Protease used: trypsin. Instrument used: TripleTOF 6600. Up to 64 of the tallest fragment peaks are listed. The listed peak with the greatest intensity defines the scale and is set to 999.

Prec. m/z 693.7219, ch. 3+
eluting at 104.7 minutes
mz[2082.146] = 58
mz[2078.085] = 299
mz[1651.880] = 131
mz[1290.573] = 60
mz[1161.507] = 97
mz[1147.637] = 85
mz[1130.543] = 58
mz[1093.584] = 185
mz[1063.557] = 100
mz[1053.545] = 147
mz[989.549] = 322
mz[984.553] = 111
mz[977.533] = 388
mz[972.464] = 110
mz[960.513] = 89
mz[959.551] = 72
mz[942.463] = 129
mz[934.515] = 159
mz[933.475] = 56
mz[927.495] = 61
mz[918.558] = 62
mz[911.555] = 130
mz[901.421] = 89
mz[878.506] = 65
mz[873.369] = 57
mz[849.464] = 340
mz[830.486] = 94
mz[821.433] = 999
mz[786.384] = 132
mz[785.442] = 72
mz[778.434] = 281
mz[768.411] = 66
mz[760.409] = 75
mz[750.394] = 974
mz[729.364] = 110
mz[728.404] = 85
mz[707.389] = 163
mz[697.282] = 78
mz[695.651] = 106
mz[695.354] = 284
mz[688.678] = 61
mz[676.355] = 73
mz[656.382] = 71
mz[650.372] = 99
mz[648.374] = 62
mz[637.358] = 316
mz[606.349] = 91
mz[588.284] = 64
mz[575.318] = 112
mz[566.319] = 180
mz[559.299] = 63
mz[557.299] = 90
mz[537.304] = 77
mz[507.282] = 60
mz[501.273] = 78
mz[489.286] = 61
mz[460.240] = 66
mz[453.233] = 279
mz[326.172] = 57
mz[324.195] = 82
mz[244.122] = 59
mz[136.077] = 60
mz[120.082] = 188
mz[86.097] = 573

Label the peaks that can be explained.
86.097 → imm(L/I)
977.533 → y10
849.464 → y9
989.549 → b9
778.434 → y8
120.082 → imm(F)
707.389 → y7
575.318 → b5
606.349 → y6
557.299 → b5-H2O
960.513 → y10-NH3
1147.637 → y12
537.304 → y11-NH3^2
760.409 → y8-H2O
785.442 → b7
656.382 → int. PLFGIQ
507.282 → y5

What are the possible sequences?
{"QSIFVPLFGIQAATVTATSK": "near certain, 99%"}

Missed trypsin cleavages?
The peptide contains none.